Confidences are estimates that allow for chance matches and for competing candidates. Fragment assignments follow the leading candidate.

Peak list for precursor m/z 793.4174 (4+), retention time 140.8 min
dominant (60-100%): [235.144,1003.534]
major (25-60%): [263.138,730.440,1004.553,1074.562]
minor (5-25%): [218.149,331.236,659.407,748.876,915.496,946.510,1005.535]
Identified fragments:
218.15  y2 +AK
331.24  y3 +L
659.41  y6 +SLQ
730.44  y7 +A
946.51  y9 +SE
1003.53  y10 +G
1074.56  y11 +A
263.14  b2 +VY
235.14  a2
Peptide: VYATYTQEQVDKIVAAMALAGSEASLQLAK at M+1
Certainty: strong
Alternative assignments: none
Modified residues: none; Theoretical neutral mass: 3168.6377 Da; Explained intensity: 80%; Bond coverage: 8 of 29; Neutral mass: 3169.640 Da (M+1 peak); Residues whose order the peaks leave open: V1-Y2, A3-L19, S22-E23, S25-Q27, A29-K30

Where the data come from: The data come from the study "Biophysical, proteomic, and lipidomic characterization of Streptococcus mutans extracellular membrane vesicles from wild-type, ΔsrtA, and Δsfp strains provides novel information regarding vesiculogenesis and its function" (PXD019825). Species: Streptococcus mutans serotype C. Sample conditions: material: cytoplasmic membrane; medium: Terleckyj defined medium; genotype: srtA deletion. Peptides were produced with trypsin as the protease. The spectra were recorded on Q Exactive HF.